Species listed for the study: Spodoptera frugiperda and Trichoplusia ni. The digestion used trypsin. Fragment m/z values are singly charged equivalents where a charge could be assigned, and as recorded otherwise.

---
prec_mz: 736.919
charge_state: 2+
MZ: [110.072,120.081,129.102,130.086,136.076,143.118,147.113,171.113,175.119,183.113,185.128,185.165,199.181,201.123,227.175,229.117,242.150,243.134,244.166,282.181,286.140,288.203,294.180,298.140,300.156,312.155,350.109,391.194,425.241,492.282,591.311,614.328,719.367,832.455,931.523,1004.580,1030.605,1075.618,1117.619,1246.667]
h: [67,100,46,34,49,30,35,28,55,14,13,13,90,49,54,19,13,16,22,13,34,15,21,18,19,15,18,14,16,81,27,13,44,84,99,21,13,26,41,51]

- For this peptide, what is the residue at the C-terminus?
  Arginine, i.e. R.

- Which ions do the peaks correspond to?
  175.12 y1 | 391.19 y3 | 591.31 y5 | 719.37 y6 | 832.46 y7 | 931.52 y8 | 1117.62 y10 | 1246.67 y11 | 227.18 b2 | 425.24 b4-H2O | 199.18 a2 | 183.11 int. SL-H2O | 201.12 int. SL | 242.15 int. IQ | 243.13 int. LE

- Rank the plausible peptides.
  LLESVVIQSLSER
ID confidence: 99%

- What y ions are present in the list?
  y1, y3, y5, y6, y7, y8, y10 and y11.

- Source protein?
  General vesicular transport factor p115 (LOC118271955, A0A9R0DN09, Spodoptera frugiperda), residues 622 to 634; number of other genes with the same peptide: 1.

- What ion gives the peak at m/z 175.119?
  The signal at m/z 175.119 is annotated y1: the last residue (R), charge 1+.

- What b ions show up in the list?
  b2.